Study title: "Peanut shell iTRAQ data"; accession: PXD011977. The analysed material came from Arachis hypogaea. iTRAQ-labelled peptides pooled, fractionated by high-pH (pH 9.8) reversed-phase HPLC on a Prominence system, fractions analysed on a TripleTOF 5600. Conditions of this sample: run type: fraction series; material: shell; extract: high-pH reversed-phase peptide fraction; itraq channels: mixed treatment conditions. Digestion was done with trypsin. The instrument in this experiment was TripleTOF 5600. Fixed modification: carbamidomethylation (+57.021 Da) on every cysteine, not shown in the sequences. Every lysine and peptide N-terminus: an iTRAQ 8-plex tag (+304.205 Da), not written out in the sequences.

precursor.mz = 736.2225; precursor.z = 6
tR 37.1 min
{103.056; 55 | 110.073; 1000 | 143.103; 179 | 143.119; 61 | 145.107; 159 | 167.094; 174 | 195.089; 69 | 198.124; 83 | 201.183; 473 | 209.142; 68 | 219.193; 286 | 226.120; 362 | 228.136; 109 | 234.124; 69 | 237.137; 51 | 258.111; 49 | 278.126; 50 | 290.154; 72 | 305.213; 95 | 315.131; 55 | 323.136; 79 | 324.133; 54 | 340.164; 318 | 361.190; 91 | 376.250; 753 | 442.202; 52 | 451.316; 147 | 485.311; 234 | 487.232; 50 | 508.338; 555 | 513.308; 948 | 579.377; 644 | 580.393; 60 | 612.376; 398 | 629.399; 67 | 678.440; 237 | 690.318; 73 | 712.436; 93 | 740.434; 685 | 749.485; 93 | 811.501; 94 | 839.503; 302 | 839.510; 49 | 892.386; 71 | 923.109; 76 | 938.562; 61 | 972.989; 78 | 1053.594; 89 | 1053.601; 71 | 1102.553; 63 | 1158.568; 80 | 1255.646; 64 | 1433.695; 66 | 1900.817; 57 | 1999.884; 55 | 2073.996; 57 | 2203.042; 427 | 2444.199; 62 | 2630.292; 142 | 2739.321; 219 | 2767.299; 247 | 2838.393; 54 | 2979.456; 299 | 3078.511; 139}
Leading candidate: AHVQVVDSN[+0.9840]GDRVFDEELQEGHVLVVPQNFAVAGK - 95%
PTMs: deamidation on N9 | Molecular formula: C181[13C]14H307N53[15N]2O61 | Error: -2.5 ppm | Matched intensity: 73% | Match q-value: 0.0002 | Measured neutral mass: 4411.291 Da | Residues whose order the peaks leave open: S8-N9, G10-D15, E20-G21, V26-F30
Peaks accounted for:
110.07 imm. H
167.09 internal GH-CO
195.09 internal GH
228.14 internal VQ
305.21 whole tag
315.13 internal QEG
376.25 b1
451.32 y1
485.31 a2
487.23 internal PQNF
508.34 y2
513.31 b2
579.38 y3
612.38 b3
678.44 y4
712.44 a4
740.43 b4
749.49 y5
811.50 a5
839.50 b5
923.11 b22³⁺
938.56 b6
972.99 b15²⁺
1053.60 b7
1158.57 b18²⁺
1255.65 b9
1433.70 b23²⁺
2074.00 b16
2203.04 b17
2444.20 b19
2630.29 b21
2739.32 a22
2767.30 b22
2979.46 b24
3078.51 b25